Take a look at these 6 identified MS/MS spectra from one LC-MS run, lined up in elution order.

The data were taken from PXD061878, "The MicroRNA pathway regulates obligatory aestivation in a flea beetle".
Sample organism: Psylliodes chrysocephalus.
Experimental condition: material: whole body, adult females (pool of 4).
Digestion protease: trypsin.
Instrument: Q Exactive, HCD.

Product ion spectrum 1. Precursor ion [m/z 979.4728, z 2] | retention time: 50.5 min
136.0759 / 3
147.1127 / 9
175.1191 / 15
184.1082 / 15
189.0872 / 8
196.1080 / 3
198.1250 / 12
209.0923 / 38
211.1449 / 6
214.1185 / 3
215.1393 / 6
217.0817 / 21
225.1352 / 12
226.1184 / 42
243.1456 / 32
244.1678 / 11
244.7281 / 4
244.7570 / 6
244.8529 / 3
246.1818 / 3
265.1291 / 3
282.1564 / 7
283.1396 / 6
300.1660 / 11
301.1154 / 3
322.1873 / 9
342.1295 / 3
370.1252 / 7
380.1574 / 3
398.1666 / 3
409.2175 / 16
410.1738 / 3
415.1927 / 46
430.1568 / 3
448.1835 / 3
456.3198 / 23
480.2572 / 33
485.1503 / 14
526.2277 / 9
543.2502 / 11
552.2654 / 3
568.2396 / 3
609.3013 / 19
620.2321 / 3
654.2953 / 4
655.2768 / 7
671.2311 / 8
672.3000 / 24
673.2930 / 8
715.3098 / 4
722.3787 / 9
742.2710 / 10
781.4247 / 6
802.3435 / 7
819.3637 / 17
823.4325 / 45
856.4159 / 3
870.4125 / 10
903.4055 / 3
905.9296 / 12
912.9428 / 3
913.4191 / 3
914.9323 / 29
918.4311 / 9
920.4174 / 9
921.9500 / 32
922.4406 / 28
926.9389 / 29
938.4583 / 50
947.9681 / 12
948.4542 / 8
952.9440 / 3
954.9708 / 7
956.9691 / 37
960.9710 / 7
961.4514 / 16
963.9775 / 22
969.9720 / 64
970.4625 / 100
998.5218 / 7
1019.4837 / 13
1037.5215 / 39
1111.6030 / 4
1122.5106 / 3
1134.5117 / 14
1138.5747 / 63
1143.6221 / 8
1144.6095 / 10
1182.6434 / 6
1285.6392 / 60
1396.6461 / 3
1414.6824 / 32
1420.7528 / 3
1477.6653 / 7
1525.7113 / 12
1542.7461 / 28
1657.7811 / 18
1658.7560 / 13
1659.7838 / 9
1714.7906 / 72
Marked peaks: 970.4625 -> precursor-NH3++; 1714.7906 -> y15; 969.9720 -> precursor-H2O++; 1138.5747 -> y10; 1285.6392 -> y11; 938.4583 -> y8; 415.1927 -> b4; 823.4325 -> y7; 226.1184 -> b2-NH3; 1037.5215 -> y9; 480.2572 -> y4; 921.9500 -> y16++; 243.1456 -> b2; 1414.6824 -> y12; 1542.7461 -> y13; 672.3000 -> b6; 217.0817 -> internal DT; 609.3013 -> y5; 1657.7811 -> y14; 819.3637 -> b7; 409.2175 -> y3; 175.1191 -> y1; 1134.5117 -> b10; 1019.4837 -> b9; 1525.7113 -> y13-NH3; 225.1352 -> b2-H2O; 543.2502 -> b5; 300.1660 -> b3; 920.4174 -> b8; 526.2277 -> b5-NH3; 722.3787 -> y6; 322.1873 -> y2; 189.0872 -> internal DT-CO; 282.1564 -> b3-H2O; 1477.6653 -> b13; 802.3435 -> b7-NH3; 655.2768 -> b6-NH3; 215.1393 -> internal TL; 283.1396 -> b3-NH3; 654.2953 -> b6-H2O; 301.1154 -> internal GDQ; 912.9428 -> y16-H2O++; 430.1568 -> internal GDQE; 398.1666 -> b4-NH3; 913.4191 -> y16-NH3++
First choice: NKGDQEFTVDTLEASFR at M+1
P(correct): 99%
Formula: C84H129N23O31 | Taxon: Psylliodes chrysocephalus | Order taken from the database: none

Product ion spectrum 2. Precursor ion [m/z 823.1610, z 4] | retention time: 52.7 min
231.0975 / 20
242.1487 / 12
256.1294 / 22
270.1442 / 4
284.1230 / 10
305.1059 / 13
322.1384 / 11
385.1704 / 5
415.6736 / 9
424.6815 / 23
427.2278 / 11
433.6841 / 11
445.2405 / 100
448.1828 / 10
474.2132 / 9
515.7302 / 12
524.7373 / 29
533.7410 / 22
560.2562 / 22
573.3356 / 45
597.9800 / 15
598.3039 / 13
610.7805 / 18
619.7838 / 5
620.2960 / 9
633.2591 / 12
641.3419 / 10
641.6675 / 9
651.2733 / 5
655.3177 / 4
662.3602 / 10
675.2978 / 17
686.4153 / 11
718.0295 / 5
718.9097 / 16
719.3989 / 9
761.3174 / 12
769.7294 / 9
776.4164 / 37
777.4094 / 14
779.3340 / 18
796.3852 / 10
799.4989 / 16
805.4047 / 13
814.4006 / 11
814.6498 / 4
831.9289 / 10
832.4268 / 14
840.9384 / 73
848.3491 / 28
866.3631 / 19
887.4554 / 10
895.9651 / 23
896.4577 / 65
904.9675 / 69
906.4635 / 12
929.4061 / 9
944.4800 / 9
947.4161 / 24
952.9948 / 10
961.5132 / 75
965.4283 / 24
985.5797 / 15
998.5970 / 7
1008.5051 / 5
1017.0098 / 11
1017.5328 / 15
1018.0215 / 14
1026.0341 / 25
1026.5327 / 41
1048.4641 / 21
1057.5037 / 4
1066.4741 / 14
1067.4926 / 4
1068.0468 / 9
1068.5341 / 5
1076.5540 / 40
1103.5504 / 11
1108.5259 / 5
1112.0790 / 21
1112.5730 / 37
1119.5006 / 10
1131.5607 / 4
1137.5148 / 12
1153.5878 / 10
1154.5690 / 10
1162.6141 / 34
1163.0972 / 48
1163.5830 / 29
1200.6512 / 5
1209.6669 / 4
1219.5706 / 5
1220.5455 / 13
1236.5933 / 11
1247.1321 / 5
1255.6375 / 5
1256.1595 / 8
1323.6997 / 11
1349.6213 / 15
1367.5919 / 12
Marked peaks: 445.2405 -> y5; 961.5132 -> y17++; 840.9384 -> y15++; 904.9675 -> y16++; 896.4577 -> y16-NH3++; 573.3356 -> y6; 1026.5327 -> y18++ M+1; 1076.5540 -> y19++; 1112.5730 -> y20++ M+1; 776.4164 -> y14++; 1162.6141 -> y21++; 848.3491 -> b9-H2O; 1026.0341 -> y18++; 965.4283 -> b10; 947.4161 -> b10-H2O; 895.9651 -> y16-H2O++; 1048.4641 -> b11-H2O; 1112.0790 -> y20++; 231.0975 -> internal TE; 866.3631 -> b9; 779.3340 -> b8; 718.9097 -> y13++; 799.4989 -> y8; 985.5797 -> y9; 1017.5328 -> y18-NH3++; 1349.6213 -> b14-H2O; 832.4268 -> y15-NH3++; 1066.4741 -> b11; 1220.5455 -> b13-H2O; 761.3174 -> b8-H2O; 1367.5919 -> b14; 1137.5148 -> b12; 633.2591 -> b7-H2O; 242.1487 -> internal LQ; 1103.5504 -> y20-NH3++; 1323.6997 -> y12; 1017.0098 -> y18-H2O++; 686.4153 -> y7; 322.1384 -> b3; 427.2278 -> y5-H2O; 662.3602 -> y12++; 831.9289 -> y15-H2O++; 641.3419 -> y17+++; 1153.5878 -> y21-H2O++; 448.1828 -> b5-H2O; 952.9948 -> y17-NH3++; 1119.5006 -> b12-H2O; 1068.0468 -> y19-NH3++; 1255.6375 -> y23++; 651.2733 -> b7; 1247.1321 -> y23-NH3++; 718.0295 -> y19+++; 1209.6669 -> y11
First choice: YGTGSGQQSVTATELQEDINSHWLIKPGSGK at M+1
P(correct): 99%
Formula: C142H222N40O50 | Taxon: Psylliodes chrysocephalus | Order taken from the database: Y1-T3, G4-Q7, S21-H22, P27-K31

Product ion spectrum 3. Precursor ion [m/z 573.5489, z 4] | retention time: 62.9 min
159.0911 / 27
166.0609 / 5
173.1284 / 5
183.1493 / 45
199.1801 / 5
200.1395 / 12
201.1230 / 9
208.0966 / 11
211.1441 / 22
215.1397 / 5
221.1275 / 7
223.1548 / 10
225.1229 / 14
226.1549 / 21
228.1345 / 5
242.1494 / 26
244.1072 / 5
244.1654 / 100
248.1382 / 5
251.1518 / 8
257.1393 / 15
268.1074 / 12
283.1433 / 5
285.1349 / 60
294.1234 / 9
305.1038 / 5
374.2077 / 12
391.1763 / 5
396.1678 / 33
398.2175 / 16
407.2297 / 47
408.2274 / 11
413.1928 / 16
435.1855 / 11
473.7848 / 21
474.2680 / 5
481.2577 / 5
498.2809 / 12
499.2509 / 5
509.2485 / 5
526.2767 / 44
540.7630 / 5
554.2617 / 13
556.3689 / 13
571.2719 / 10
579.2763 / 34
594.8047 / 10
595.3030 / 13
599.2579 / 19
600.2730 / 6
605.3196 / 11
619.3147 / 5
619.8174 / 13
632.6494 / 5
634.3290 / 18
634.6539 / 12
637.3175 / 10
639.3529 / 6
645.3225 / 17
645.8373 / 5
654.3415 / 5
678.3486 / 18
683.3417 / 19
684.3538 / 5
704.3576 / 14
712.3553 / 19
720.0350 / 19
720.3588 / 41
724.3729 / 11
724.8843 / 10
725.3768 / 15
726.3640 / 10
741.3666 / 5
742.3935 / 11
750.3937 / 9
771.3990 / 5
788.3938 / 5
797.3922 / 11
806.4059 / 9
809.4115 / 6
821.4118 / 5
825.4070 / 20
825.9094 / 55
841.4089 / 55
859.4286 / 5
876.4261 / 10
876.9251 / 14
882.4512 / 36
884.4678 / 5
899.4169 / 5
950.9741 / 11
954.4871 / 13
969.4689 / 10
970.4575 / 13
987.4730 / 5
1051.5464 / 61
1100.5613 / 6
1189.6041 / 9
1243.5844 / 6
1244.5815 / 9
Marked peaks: 244.1654 -> y2; 1051.5464 -> y9; 841.4089 -> y7; 825.9094 -> y14++ M+1; 407.2297 -> y3; 526.2767 -> b4; 882.4512 -> b7; 579.2763 -> y5; 159.0911 -> imm(W); 242.1494 -> b2; 226.1549 -> y2-H2O; 825.4070 -> y14++; 678.3486 -> y6; 645.3225 -> internal PIYVGD; 413.1928 -> internal QFH; 398.2175 -> internal FHI; 225.1229 -> b2-NH3; 595.3030 -> y10++ M+1; 954.4871 -> y8; 619.8174 -> b10++ M+1; 498.2809 -> a4; 374.2077 -> internal PIY; 797.3922 -> b13-NH3++; 435.1855 -> internal YVGD; 724.3729 -> b12++; 594.8047 -> y10++; 1100.5613 -> b9; 639.3529 -> b5; 509.2485 -> b4-NH3; 391.1763 -> internal GWF; 788.3938 -> y13-NH3++; 619.3147 -> b10++
First choice: LQFHIGWFAHPIYVGDYPK at M+3
P(correct): 99%
Formula: C114H154N26O25 | Order taken from the database: L1-Q2, F3-H4, G6-W7, F8-A9, G15-D16, P18-K19

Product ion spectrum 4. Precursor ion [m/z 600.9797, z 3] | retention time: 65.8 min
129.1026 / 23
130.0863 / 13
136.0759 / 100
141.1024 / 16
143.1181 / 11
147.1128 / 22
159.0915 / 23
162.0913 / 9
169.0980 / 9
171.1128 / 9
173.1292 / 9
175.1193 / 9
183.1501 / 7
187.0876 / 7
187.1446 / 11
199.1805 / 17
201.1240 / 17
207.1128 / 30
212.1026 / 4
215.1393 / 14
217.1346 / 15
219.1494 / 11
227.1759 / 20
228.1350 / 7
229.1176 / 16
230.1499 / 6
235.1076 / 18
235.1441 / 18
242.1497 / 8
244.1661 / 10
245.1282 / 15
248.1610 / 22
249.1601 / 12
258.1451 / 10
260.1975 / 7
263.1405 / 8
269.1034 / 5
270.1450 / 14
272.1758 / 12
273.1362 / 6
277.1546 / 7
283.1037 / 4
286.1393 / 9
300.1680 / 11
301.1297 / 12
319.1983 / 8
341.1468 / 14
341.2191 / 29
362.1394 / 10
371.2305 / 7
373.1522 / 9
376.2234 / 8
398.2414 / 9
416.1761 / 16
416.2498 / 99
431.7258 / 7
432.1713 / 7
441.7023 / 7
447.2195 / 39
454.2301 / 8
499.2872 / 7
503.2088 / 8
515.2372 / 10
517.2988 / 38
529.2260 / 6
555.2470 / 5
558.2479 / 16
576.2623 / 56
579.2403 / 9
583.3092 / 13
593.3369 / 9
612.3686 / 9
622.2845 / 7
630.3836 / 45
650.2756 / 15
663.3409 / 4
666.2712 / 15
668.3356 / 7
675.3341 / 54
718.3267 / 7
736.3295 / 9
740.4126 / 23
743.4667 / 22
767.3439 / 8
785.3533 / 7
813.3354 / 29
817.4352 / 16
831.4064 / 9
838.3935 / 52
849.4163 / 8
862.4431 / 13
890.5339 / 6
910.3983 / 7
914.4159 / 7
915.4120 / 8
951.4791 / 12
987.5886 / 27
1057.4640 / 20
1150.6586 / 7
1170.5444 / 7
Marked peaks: 136.0759 -> imm(Y); 416.2498 -> y4; 630.3836 -> y6; 517.2988 -> y5; 207.1128 -> a2; 813.3354 -> b6; 987.5886 -> y9; 129.1026 -> y1-H2O; 248.1610 -> y2; 147.1128 -> y1; 743.4667 -> y7; 1057.4640 -> b8; 235.1076 -> b2; 416.1761 -> internal FMH; 650.2756 -> b5; 270.1450 -> internal TPA; 130.0863 -> y1-NH3; 612.3686 -> y6-H2O; 398.2414 -> y4-H2O; 579.2403 -> internal FMHY; 503.2088 -> internal SFMH; 319.1983 -> y3; 622.2845 -> a5; 1170.5444 -> b9; 910.3983 -> b7; 499.2872 -> y5-H2O; 432.1713 -> internal MHY; 1150.6586 -> y10; 890.5339 -> y8; 230.1499 -> y2-H2O; 529.2260 -> internal MHYP
First choice: FSFMHYPFILTPATK at M+1
P(correct): 99%
Formula: C89H126N18O20S | Taxon: Psylliodes chrysocephalus | Order taken from the database: F1-S2, F3-H5

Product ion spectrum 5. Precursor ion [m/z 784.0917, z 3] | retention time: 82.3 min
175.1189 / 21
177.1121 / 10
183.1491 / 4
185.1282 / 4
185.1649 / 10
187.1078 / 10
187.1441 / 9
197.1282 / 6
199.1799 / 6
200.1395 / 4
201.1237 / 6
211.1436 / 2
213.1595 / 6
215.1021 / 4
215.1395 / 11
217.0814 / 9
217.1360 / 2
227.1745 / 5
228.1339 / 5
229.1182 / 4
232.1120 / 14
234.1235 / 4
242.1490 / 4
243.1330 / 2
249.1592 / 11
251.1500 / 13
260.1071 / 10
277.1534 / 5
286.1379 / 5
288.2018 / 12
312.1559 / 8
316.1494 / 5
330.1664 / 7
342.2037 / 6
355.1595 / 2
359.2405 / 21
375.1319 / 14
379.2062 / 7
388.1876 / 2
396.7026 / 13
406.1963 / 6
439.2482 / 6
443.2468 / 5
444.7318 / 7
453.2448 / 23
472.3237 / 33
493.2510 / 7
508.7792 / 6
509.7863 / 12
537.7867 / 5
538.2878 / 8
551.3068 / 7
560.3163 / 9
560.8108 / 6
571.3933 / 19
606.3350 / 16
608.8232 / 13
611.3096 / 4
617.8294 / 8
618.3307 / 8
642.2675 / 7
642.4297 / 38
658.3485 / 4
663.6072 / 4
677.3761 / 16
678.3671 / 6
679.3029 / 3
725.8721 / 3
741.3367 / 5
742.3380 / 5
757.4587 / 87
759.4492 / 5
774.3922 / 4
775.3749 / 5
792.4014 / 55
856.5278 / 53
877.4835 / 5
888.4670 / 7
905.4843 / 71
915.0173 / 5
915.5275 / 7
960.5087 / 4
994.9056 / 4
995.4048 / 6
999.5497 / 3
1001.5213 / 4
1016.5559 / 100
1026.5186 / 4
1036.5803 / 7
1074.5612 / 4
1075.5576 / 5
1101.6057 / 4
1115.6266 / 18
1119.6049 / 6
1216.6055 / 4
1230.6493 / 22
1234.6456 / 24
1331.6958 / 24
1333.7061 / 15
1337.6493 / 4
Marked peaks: 1016.5559 -> y9; 757.4587 -> y7; 905.4843 -> b8; 792.4014 -> b7; 856.5278 -> y8; 642.4297 -> y6; 472.3237 -> y4; 1331.6958 -> y12; 1234.6456 -> b11; 453.2448 -> b8++; 1230.6493 -> y11; 359.2405 -> y3; 175.1189 -> y1; 571.3933 -> y5; 1115.6266 -> y10; 606.3350 -> b5; 677.3761 -> b6; 1333.7061 -> b12; 375.1319 -> internal DVC[Carbamidomethyl]; 232.1120 -> internal VC[Carbamidomethyl]-CO; 608.8232 -> b11-H2O++; 251.1500 -> b2; 396.7026 -> b7++; 288.2018 -> y2; 509.7863 -> b9++; 215.1395 -> internal LT; 260.1071 -> internal VC[Carbamidomethyl]; 187.1078 -> internal DV-CO; 185.1649 -> internal VL-CO; 560.3163 -> b10++; 217.0814 -> internal TD; 187.1441 -> internal LT-CO; 618.3307 -> b11++ M+1; 617.8294 -> b11++; 312.1559 -> internal LTD-H2O; 551.3068 -> b10-H2O++; 493.2510 -> b4; 330.1664 -> internal LTD; 444.7318 -> b8-NH3++; 379.2062 -> b3; 888.4670 -> b8-NH3; 1119.6049 -> b10; 508.7792 -> y9++; 342.2037 -> internal DLL; 199.1799 -> internal LL-CO; 201.1237 -> internal DL-CO; 197.1282 -> internal LT-H2O; 213.1595 -> internal VL; 227.1745 -> internal LL; 228.1339 -> internal NL; 877.4835 -> a8; 775.3749 -> b7-NH3; 316.1494 -> internal TDV; 443.2468 -> internal DLLT; 286.1379 -> internal VDA; 658.3485 -> b12-H2O++; 774.3922 -> b7-H2O; 200.1395 -> internal NL-CO; 229.1182 -> internal DL; 1101.6057 -> b10-H2O; 215.1021 -> internal DV; 185.1282 -> internal LA; 388.1876 -> b7-NH3++
First choice: LHQNLADLLTDVC[Carbamidomethyl]VDAVLAIR at M+1
P(correct): 99%
Formula: C102H173N29O32S | Taxon: Psylliodes chrysocephalus | Order taken from the database: L1-H2

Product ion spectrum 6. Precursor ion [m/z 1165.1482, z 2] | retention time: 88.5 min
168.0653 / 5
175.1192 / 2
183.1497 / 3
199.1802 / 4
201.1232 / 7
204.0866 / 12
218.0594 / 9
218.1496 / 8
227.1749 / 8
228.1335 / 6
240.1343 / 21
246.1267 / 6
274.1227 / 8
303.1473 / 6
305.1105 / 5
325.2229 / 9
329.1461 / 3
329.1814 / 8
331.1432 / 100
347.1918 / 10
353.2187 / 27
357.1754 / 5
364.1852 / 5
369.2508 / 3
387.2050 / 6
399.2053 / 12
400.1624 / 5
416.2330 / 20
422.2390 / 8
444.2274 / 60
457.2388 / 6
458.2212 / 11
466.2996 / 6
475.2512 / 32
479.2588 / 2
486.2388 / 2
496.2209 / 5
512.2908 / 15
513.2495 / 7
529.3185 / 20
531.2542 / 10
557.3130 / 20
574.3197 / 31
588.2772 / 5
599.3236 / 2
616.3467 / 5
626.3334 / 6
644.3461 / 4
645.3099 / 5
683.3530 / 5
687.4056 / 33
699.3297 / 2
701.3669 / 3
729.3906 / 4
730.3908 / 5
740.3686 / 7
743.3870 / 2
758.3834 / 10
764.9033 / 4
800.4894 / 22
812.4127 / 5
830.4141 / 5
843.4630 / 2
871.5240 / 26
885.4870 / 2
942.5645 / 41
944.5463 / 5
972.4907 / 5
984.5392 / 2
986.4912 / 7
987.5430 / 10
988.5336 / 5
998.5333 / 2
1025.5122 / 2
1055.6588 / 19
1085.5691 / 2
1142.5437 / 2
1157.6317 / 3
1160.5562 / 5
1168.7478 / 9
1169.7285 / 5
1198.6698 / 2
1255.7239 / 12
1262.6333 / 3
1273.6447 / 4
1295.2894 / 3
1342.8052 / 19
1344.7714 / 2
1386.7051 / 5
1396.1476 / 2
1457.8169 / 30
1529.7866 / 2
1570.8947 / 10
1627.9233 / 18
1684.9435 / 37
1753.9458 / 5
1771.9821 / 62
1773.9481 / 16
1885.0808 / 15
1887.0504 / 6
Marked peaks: 331.1432 -> b3; 1771.9821 -> y18; 444.2274 -> b4; 942.5645 -> y9; 1684.9435 -> y17; 687.4056 -> y6; 475.2512 -> y4; 574.3197 -> y5; 1457.8169 -> y14; 871.5240 -> y8; 800.4894 -> y7; 416.2330 -> a4; 557.3130 -> b5; 529.3185 -> a5; 1055.6588 -> y10; 1342.8052 -> y13; 1627.9233 -> y16; 1885.0808 -> y19; 458.2212 -> y4-NH3; 347.1918 -> y3; 1570.8947 -> y15; 758.3834 -> b8; 1168.7478 -> y11; 218.0594 -> internal GC[Carbamidomethyl]; 329.1814 -> y3-H2O; 274.1227 -> internal C[Carbamidomethyl]L; 218.1496 -> y2; 227.1749 -> internal LL; 201.1232 -> y2-NH3; 986.4912 -> b10; 740.3686 -> b8-H2O; 303.1473 -> a3; 246.1267 -> internal C[Carbamidomethyl]L-CO; 228.1335 -> internal VQ; 626.3334 -> b6-H2O; 387.2050 -> internal C[Carbamidomethyl]LL; 457.2388 -> y4-H2O; 616.3467 -> a6; 1386.7051 -> b14; 1160.5562 -> b12; 1753.9458 -> y18-H2O; 730.3908 -> a8; 683.3530 -> b7-H2O; 357.1754 -> internal VQE; 199.1802 -> internal LL-CO; 644.3461 -> b6; 1273.6447 -> b13; 329.1461 -> internal QEA; 369.2508 -> internal LIAA; 701.3669 -> b7; 1142.5437 -> b12-H2O
First choice: IGC[Carbamidomethyl]LLSGGLDSSLIAALLVQEAK at M+1
P(correct): 99%
Formula: C102H178N26O33S | Taxon: Psylliodes chrysocephalus | Order taken from the database: I1-C3, A22-K23